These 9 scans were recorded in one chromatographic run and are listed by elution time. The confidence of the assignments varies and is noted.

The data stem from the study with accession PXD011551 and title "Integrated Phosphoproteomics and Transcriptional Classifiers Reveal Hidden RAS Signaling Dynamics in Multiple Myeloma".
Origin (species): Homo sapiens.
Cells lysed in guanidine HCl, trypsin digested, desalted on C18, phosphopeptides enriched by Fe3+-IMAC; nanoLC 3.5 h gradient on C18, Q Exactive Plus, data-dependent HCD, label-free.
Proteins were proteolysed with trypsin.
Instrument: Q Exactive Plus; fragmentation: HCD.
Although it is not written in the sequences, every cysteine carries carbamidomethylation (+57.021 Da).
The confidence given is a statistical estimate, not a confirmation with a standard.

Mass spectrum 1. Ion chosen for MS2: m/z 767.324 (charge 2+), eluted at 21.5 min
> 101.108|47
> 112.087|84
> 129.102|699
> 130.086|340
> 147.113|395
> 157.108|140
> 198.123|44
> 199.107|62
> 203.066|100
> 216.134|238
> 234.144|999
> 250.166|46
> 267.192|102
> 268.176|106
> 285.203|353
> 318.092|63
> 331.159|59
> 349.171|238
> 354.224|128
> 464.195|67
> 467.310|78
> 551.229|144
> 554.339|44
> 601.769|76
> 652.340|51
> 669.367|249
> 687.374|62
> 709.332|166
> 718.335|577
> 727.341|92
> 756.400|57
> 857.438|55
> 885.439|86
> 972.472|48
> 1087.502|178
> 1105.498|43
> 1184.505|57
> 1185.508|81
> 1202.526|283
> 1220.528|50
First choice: RKSLSDS(ph)ESDDSK
Confidence in the match: 0.50
Close rivals: RKS(ph)LSDSESDDSK (0.35); RKSLS(ph)DSESDDSK (0.10)
Species: Homo sapiens; Measured neutral mass: 1532.633 Da
Explained peaks, assuming the first:
101.108 → imm(K)
112.087 → imm(R-17)
129.102 → y1-18
130.086 → y1-17
147.113 → y1
203.066 → int. SD
216.134 → y2-18
234.144 → y2
267.192 → b2-18
268.176 → b2-17
285.203 → b2
318.092 → int. SDD
331.159 → y3-18
349.171 → y3
354.224 → b3-18
464.195 → y4
467.310 → b4-18
551.229 → y5
554.339 → b5-18
601.769 → b11-98^2+
669.367 → b6-18
687.374 → b6
718.335 → parent-98^2+
756.400 → b7-98
885.439 → b8-98
972.472 → b9-98
1087.502 → b10-98
1202.526 → b11-98

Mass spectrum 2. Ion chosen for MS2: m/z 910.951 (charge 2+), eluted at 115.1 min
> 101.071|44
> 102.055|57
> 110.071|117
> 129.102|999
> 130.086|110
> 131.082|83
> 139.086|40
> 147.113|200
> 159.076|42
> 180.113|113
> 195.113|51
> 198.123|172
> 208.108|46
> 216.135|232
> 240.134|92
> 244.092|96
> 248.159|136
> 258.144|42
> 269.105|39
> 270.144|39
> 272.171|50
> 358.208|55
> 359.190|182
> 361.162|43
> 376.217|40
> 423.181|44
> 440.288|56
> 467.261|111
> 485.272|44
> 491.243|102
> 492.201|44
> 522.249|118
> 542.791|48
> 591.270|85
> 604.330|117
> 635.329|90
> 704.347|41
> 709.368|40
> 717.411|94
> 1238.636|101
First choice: ISSKS(ph)PGHMVILDQTK
Confidence in the match: 0.70
Close rivals: ISS(ph)KSPGHMVILDQTK (0.15); IS(ph)SKSPGHMVILDQTK (0.10)
Species: Homo sapiens; Measured neutral mass: 1819.887 Da
Explained peaks, assuming the first:
101.071 → imm(Q)
110.071 → imm(H)
129.102 → y1-18
130.086 → y1-17
147.113 → y1
248.159 → y2
270.144 → b3-18
358.208 → y3-18
359.190 → y3-17
376.217 → y3
423.181 → int. PGHM
485.272 → b5-98
491.243 → y4
522.249 → int. PGHMV
542.791 → y9^2+
604.330 → y5
635.329 → int. PGHMVI
717.411 → y6

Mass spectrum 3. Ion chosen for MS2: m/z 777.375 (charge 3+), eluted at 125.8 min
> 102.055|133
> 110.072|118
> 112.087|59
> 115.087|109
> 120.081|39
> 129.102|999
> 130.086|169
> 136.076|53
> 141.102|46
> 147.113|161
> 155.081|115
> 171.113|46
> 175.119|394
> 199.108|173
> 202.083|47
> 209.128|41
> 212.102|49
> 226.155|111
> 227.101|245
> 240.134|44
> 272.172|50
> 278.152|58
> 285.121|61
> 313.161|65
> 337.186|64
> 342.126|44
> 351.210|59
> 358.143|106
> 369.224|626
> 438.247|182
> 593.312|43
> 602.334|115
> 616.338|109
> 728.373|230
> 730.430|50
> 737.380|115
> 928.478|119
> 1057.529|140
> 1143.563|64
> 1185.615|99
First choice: KPEMFETAIKESTSSKS(ph)PPR
Confidence in the match: 0.85
Explained intensity: 40%; Bonds covered: 4 of 19; Species: Homo sapiens; Measured neutral mass: 2329.103 Da
Explained peaks:
102.055 → imm(E)
112.087 → imm(R-17)
120.081 → imm(F)
175.119 → y1
209.128 → b2-17
226.155 → b2
272.172 → y2
337.186 → b3-18
358.143 → int. PEM
369.224 → y3
438.247 → y4-98
593.312 → y11-98^2+
928.478 → y9-98
1057.529 → y10-98
1185.615 → y11-98

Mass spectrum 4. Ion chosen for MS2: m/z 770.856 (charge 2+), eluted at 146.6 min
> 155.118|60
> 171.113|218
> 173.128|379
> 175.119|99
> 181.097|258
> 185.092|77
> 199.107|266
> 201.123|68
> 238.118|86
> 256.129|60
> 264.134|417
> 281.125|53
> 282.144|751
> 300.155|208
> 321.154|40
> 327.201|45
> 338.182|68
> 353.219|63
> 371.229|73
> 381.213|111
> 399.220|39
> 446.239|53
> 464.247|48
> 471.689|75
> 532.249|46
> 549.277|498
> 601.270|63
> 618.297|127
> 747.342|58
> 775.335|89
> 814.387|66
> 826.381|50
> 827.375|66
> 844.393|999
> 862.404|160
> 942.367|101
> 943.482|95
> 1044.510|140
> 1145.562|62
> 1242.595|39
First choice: SLPTTVPES(ph)PNYR
Confidence in the match: 0.99
Explained intensity: 75%; Bonds covered: 6 of 12; Species: Homo sapiens; Measured neutral mass: 1539.697 Da
Explained peaks:
171.113 → int. PT-28
173.128 → a2
175.119 → y1
181.097 → int. PT-18
199.107 → int. PT
201.123 → b2
282.144 → int. PTT-18
300.155 → int. PTT
321.154 → y2-17
338.182 → y2
371.229 → a4
381.213 → b4-18
399.220 → b4
471.689 → y7^2+
532.249 → y4-17
549.277 → y4
618.297 → y5-98
747.342 → y6-98
844.393 → y7-98
942.367 → y7
1044.510 → y9-98
1145.562 → y10-98
1242.595 → y11-98

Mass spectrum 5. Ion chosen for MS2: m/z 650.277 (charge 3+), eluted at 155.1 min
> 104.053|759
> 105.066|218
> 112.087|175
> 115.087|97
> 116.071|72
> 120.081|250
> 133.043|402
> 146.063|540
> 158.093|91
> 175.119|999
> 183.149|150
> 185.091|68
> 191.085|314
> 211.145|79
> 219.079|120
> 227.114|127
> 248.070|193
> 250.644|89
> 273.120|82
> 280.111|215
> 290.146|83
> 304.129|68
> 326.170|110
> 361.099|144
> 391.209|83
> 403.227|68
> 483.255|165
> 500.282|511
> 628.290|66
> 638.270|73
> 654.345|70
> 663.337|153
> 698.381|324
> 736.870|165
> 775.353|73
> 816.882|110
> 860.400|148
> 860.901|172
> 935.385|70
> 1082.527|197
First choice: MSCFSRPSMS(ph)PTPLDR
Confidence in the match: 0.80
Close rivals: MSCFSRPS(ph)MSPTPLDR (0.15)
Species: Homo sapiens; Measured neutral mass: 1947.809 Da
Explained peaks, assuming the first:
104.053 → imm(M)
112.087 → imm(R-17)
120.081 → imm(F)
133.043 → imm(C(cam))
158.093 → y1-17
175.119 → y1
183.149 → int. PL-28
185.091 → int. PS
191.085 → a2
211.145 → int. PL
219.079 → b2
248.070 → int. SC
250.644 → y4^2+
273.120 → y2-17
290.146 → y2
326.170 → int. PLD
361.099 → b3-18
391.209 → int. FSR
403.227 → y3
483.255 → y4-17
500.282 → y4
663.337 → y12-98^2+
698.381 → y6
736.870 → y13-98^2+
816.882 → y14-98^2+
860.400 → y15-98^2+
860.901 → y15-98^2+ isotope
935.385 → b8-18
1082.527 → y10-98

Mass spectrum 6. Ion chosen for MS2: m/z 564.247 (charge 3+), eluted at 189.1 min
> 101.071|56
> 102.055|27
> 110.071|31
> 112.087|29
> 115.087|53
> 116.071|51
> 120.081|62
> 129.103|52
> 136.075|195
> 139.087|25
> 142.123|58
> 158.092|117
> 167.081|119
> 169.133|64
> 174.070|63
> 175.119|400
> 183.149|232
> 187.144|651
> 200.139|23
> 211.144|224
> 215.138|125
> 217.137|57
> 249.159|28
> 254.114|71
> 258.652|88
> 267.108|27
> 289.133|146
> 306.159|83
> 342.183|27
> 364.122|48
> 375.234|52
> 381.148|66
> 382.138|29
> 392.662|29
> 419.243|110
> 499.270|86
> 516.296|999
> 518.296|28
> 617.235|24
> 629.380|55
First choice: TIS(ph)PSTS(ph)NNIPLMR
Confidence in the match: 0.45
Close rivals: TIS(ph)PS(ph)TSNNIPLMR (0.30); TIS(ph)PST(ph)SNNIPLMR (0.20)
Measured neutral mass: 1689.719 Da
Explained peaks, assuming the first:
112.087 → imm(R-17)
158.092 → y1-17
175.119 → y1
183.149 → int. IP-28
187.144 → a2
211.144 → int. IP
215.138 → b2
258.652 → y4^2+
289.133 → y2-17
306.159 → y2
342.183 → int. PLM
364.122 → b3-18
382.138 → b3
419.243 → y3
499.270 → y4-17
516.296 → y4
629.380 → y5

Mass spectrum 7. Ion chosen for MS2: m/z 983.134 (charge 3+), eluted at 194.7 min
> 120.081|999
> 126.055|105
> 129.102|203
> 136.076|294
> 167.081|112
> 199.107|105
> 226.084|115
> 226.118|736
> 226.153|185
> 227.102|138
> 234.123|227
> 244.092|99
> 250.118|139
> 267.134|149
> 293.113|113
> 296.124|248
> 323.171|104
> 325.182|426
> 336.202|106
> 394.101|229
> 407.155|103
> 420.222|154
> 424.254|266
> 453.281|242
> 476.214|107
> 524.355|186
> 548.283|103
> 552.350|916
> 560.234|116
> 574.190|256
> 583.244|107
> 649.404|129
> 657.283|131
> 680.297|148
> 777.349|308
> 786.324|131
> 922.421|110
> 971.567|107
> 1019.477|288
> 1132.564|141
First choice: KPQVVPPPQQNDLEIPES(ph)PTYENFT
Confidence in the match: 0.75
Close rivals: KPQVVPPPQQNDLEIPESPT(ph)YENFT (0.10)
Species: Homo sapiens; Measured neutral mass: 2946.380 Da
Explained peaks, assuming the first:
120.081 → imm(F)
136.076 → imm(Y)
226.153 → b2
267.134 → y2
323.171 → int. PPQ
336.202 → b3-18
394.101 → int. PES(ph)
407.155 → int. YEN
420.222 → int. PPPQ
424.254 → int. PQVV
453.281 → b4
524.355 → a5
548.283 → int. PPPQQ
552.350 → b5
583.244 → int. PQQND
649.404 → b6
680.297 → int. PPQQND
971.567 → b9

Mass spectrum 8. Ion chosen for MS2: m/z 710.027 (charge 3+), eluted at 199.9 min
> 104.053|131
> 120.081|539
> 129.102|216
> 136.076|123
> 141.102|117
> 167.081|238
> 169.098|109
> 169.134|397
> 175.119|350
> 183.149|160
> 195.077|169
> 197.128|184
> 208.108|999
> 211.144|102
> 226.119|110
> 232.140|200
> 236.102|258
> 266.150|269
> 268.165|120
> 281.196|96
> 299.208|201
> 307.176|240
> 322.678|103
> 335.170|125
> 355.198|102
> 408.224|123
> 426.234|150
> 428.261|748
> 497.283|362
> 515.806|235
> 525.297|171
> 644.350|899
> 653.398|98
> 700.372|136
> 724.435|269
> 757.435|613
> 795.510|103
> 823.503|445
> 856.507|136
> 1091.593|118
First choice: KGLPLGSAVSS(ph)PVLFS(ph)PVGR
Confidence in the match: 0.80
Close rivals: KGLPLGSAVS(ph)SPVLFS(ph)PVGR (0.20)
Species: Homo sapiens; Measured neutral mass: 2127.059 Da
Explained peaks, assuming the first:
120.081 → imm(F)
141.102 → b3-18^2+
169.098 → b2-17
169.134 → int. PV-28
175.119 → y1
183.149 → int. LP-28
197.128 → int. PV
211.144 → int. LP
232.140 → y2
268.165 → int. GLP
281.196 → b3-18
299.208 → b3
322.678 → y6-98^2+
355.198 → int. PLGS
426.234 → int. PLGSA
428.261 → y4
497.283 → y5-98
644.350 → y6-98
653.398 → b7
724.435 → b8
757.435 → y7-98
795.510 → a9
823.503 → b9
856.507 → y8-98

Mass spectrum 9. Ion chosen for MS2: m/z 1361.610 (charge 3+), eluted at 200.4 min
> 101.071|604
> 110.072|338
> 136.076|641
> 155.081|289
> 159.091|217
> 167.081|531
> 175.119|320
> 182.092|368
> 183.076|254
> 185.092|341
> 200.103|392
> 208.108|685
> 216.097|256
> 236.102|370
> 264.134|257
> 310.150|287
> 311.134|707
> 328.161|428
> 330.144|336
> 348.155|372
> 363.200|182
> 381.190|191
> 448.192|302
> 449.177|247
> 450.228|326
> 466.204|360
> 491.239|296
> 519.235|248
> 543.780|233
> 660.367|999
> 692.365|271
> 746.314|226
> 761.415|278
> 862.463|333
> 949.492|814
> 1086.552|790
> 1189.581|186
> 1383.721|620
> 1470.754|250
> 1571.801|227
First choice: QAQSS(ph)PPWSYDQSYPSYLSQMTSPSIHSTTPLSSTR
Confidence in the match: 0.45
Close rivals: QAQSSPPWSYDQS(ph)YPSYLSQMTSPSIHSTTPLSSTR (0.20); QAQSSPPWS(ph)YDQSYPSYLSQMTSPSIHSTTPLSSTR (0.15)
Measured neutral mass: 4081.808 Da
Explained peaks, assuming the first:
101.071 → a1
110.072 → imm(H)
136.076 → imm(Y)
159.091 → imm(W)
167.081 → int. PS-18
175.119 → y1
182.092 → b2-18
183.076 → b2-17
185.092 → int. PS
200.103 → b2
216.097 → int. QS
310.150 → b3-18
311.134 → b3-17
328.161 → b3
330.144 → int. SYP-18
348.155 → int. SYP
363.200 → y3
381.190 → int. PPW
450.228 → y4
543.780 → y10^2+
660.367 → y6
692.365 → y13^2+
746.314 → int. PPWSYD
761.415 → y7
862.463 → y8
949.492 → y9
1086.552 → y10
1189.581 → y22^2+
1383.721 → y13
1470.754 → y14
1571.801 → y15